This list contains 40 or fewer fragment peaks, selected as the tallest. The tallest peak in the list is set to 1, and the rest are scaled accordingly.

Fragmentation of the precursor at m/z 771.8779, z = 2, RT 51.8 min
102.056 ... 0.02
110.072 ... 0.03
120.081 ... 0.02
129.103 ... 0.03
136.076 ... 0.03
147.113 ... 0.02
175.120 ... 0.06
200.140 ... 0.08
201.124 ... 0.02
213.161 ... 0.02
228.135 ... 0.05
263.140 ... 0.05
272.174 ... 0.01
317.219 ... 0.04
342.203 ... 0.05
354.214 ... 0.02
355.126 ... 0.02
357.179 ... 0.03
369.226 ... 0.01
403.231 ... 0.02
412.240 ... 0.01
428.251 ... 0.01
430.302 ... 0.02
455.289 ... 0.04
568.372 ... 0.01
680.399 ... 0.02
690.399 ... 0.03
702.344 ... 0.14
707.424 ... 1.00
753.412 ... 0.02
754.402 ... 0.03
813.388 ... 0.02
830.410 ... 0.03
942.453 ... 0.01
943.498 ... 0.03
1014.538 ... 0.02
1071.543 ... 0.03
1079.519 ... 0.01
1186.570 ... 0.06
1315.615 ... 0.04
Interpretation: NLEN(+0.98)GALQPSDLDR
Chance of being right: 99%
PTMs: deamidation on N4; Elemental formula: C63H103N19O26; Precursor error: +5.9 ppm; Bonds covered: 9 of 13; Species: Homo sapiens
Interpreted peaks:
y6 702.34
a2 200.14
y11 1186.57
y1 175.12
b2 228.14
y12 1315.62
y8 943.50
b3 357.18
y7 830.41
y10 1071.54
y3 403.23
imm E 102.06
y7-NH3 813.39
y9 1014.54

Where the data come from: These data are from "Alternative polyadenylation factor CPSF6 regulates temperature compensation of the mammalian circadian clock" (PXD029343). The origin of the sample is Homo sapiens. Sample details: strain: U-2 OS; material: cells. The digesting enzyme was trypsin. The fragmentation method was HCD, and the measurements were made on Q Exactive HF.